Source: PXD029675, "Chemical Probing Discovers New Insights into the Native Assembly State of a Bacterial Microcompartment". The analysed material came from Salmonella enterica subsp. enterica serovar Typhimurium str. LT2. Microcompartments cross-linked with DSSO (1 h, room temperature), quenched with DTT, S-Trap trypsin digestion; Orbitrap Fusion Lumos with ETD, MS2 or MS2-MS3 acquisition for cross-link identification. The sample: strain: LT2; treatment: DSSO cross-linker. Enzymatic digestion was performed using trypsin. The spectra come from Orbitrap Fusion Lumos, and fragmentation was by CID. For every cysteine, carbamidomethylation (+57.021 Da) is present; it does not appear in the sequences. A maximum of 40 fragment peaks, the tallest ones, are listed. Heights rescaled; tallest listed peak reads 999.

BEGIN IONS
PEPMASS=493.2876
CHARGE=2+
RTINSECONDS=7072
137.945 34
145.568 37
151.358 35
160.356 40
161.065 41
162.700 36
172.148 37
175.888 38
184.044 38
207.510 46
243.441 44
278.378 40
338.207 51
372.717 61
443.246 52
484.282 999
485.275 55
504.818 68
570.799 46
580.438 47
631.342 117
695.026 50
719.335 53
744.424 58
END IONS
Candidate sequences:
#1 QIIEDVLR - strong
Monoisotopic mass: 984.5604 Da
Bond coverage: 3 of 7
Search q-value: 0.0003
Neutral mass: 984.561 Da
Peak annotations:
ion	m/z
y5	631.342
y6	744.424
y6 2+	372.717
b4	484.282
y4-NH3	485.275
b3-NH3	338.207